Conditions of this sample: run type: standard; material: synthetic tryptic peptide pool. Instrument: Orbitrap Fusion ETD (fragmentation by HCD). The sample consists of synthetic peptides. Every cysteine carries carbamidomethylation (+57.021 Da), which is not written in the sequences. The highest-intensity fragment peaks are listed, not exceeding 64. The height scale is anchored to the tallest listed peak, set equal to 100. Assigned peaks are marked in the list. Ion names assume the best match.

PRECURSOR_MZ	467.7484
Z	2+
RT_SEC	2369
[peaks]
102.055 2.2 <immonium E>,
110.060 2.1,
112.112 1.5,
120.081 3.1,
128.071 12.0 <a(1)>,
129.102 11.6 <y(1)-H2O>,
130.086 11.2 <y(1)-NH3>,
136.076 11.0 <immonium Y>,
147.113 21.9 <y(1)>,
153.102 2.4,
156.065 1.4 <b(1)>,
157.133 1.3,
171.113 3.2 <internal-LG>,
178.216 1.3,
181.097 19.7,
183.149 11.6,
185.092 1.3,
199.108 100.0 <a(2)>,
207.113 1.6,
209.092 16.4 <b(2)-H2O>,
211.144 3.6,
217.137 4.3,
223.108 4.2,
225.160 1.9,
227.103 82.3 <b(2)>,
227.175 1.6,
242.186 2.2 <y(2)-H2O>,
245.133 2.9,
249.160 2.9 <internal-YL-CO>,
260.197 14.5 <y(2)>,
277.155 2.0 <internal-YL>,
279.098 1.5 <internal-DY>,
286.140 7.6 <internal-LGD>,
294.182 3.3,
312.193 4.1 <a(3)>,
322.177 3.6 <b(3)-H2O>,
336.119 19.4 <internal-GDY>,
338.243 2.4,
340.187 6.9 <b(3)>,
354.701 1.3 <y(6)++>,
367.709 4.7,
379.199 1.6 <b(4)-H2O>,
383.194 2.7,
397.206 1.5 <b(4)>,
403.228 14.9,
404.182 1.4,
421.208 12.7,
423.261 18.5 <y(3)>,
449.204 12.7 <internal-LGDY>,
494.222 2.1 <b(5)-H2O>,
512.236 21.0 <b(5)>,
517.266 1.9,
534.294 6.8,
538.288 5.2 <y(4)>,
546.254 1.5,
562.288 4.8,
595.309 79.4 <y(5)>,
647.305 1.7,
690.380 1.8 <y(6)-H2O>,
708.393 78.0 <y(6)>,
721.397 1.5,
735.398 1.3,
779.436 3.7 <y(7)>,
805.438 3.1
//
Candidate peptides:
1. [+26.0157]-EALGDYLK - 85%
2. something unlisted - 15%
Modifications: an acetaldehyde adduct on the N-terminus
Theoretical neutral mass: 933.4807 Da
Precursor error: +1.6 ppm
Intensity explained: 81%
Backbone bonds with an ion: 7 of 7
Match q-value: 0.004
Measured neutral mass: 933.482 Da
Order not fixed by the main ion series: none